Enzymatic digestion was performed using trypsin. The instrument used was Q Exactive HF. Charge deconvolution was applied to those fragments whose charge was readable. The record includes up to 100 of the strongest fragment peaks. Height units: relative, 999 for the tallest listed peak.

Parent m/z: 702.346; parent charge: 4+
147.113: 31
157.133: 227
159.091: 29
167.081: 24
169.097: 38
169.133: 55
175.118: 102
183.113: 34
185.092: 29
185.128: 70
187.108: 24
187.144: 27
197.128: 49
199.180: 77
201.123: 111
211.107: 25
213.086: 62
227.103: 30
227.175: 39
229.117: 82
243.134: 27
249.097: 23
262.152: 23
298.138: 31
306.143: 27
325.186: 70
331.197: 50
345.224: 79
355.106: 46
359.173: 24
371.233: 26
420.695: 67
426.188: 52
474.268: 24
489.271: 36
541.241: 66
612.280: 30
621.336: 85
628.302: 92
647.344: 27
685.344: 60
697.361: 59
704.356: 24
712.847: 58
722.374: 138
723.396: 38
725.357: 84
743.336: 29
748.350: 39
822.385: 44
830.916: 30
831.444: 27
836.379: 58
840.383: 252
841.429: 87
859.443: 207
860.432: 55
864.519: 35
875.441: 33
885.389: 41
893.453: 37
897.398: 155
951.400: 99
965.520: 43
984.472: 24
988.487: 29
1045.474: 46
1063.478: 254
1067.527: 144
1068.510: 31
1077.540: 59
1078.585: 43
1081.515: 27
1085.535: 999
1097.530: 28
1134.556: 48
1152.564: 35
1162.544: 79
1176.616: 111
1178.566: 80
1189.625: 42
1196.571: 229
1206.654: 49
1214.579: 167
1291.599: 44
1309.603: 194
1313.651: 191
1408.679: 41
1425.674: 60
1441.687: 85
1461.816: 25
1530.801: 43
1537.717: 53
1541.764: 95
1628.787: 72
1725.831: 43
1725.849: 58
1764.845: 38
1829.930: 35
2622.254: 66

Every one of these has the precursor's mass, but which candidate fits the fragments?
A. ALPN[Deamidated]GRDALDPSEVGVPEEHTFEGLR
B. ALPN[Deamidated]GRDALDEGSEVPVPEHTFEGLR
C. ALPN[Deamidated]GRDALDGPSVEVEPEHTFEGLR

C

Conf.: good, 90%
Assigned peaks: 157.13 (a2), 167.08 (internal PS-H2O), 169.10 (internal SV-H2O), 175.12 (y1), 185.09 (internal PS), 185.13 (b2), 187.11 (internal SV), 201.12 (internal LD-CO), 213.09 (internal PN[Deamidated]), 227.10 (internal EP), 229.12 (internal LD), 345.22 (y3), 474.27 (y4), 612.28 (internal PEHTF), 621.34 (y5), 697.36 (a7), 712.85 (y12-H2O^2+), 722.37 (y6), 725.36 (b7), 840.38 (b24^3+), 841.43 (y7-H2O), 859.44 (y7), 988.49 (y8), 1067.53 (y9-H2O), 1068.51 (y9-NH3), 1081.52 (b11), 1085.54 (y9), 1178.57 (b12), 1196.57 (y10-H2O), 1214.58 (y10), 1313.65 (y11), 1425.67 (y12-NH3), 1541.76 (y13), 1628.79 (y14), 1725.85 (y15), 1764.85 (y16-H2O), 2622.25 (y24)